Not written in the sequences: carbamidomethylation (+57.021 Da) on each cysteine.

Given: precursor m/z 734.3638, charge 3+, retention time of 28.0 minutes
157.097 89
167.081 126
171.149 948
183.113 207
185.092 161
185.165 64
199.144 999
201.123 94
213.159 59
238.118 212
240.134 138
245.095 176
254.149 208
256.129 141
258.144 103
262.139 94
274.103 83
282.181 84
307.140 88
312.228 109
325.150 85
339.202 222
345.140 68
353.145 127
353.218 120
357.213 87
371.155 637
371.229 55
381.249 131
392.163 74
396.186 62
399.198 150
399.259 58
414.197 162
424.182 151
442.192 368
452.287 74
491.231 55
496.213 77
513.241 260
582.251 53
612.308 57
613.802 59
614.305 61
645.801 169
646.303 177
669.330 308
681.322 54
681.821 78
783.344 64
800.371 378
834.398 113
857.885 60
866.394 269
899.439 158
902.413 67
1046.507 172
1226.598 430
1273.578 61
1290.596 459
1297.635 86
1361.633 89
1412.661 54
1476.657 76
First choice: VVISAPSADAPM[Oxidation]FVMGVNHDK (99%)
Molecular formula: C96H153N25O30S2
Mass error: +1.8 ppm
Share of listed intensity explained: 84%
Backbone bonds with an ion: 15 of 20
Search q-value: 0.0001
From protein: Glyceraldehyde-3-phosphate dehydrogenase (Cthe_0137, A3DBP9)
Matched peaks: 157.097 internal GV | 167.081 internal PS-H2O | 171.149 a2 | 183.113 internal IS-H2O | 185.092 internal PS | 185.165 internal VI-CO | 199.144 b2 | 201.123 internal IS | 213.159 internal VI | 238.118 internal SAP-H2O | 245.095 internal PM[Oxidation] | 256.129 internal SAP | 262.139 y2 | 274.103 internal SAD | 312.228 b3 | 345.140 internal SADA | 371.155 internal PSAD | 371.229 internal VISA | 381.249 b4-H2O | 392.163 internal PM[Oxidation]F | 399.198 y3 | 399.259 b4 | 442.192 internal PSADA | 452.287 b5-H2O | 491.231 internal PM[Oxidation]FV | 496.213 y4-NH3 | 513.241 y4 | 612.308 y5 | 613.802 y11-CH4SO++ | 614.305 y11-CH4SO++ M+1 | 645.801 y11++ | 646.303 y11++ M+1 | 669.330 y6 | 681.322 y12++ | 681.821 y12++ M+1 | 783.344 y7-NH3 | 800.371 y7 | 834.398 y16-CH4SO++ | 857.885 y16-NH3++ | 866.394 y16++ | 899.439 y8 | 1046.507 y9 | 1226.598 y11-CH4SO | 1273.578 y11-NH3 | 1290.596 y11 | 1297.635 y12-CH4SO | 1361.633 y12 | 1412.661 y13-CH4SO | 1476.657 y13

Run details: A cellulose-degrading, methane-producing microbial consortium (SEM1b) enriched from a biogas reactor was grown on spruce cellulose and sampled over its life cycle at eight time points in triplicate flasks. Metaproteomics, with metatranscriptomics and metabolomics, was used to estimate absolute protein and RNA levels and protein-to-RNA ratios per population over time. The sample: organism: SEM1b microbial consortium (Ruminiclostridium thermocellum, Coprothermobacter proteolyticus, Methanothermobacter thermautotrophicus and others); material: cells from culture; medium: spruce cellulose medium; time: 13 h. The digesting enzyme was trypsin. Spectra were acquired by HCD fragmentation; the instrument was Q Exactive.